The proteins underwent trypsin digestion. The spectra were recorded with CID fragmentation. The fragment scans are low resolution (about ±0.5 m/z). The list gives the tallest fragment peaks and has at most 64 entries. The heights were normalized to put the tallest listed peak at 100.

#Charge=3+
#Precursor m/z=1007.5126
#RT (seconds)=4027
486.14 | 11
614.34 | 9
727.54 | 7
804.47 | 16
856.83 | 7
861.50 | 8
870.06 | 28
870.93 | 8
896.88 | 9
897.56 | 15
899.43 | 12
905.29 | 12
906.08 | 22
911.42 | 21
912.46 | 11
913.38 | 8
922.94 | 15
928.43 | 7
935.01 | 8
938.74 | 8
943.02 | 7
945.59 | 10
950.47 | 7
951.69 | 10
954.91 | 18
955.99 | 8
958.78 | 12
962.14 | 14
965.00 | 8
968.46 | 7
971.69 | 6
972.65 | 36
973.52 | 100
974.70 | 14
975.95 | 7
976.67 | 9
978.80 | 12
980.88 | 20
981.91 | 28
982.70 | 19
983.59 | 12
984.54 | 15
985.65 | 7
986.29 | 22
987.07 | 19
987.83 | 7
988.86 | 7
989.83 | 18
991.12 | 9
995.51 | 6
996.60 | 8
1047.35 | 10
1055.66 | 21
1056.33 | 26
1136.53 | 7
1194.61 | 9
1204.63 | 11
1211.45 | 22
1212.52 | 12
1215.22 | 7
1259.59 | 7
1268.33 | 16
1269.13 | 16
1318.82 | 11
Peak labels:
m/z 486.14: y4
m/z 614.34: y5
m/z 911.42: y8
m/z 1211.45: y11
m/z 971.69: y18++
m/z 727.54: b13++
m/z 870.06: b16++
m/z 905.29: b17++
m/z 1055.66: b20++
m/z 1268.33: b24++
m/z 1318.82: b25++
m/z 1136.53: y10-H2O
m/z 804.47: b15-H2O++
m/z 912.46: y8 isotope
m/z 1212.52: y11 isotope
Call: (cam)-FGGEHVPNSPFQVTALAGDQPTVQTPLR (very weak) / FGGEH(cam)VPNSPFQVTALAGDQPTVQTPLR (very weak)
Same sequence; the site is what is uncertain.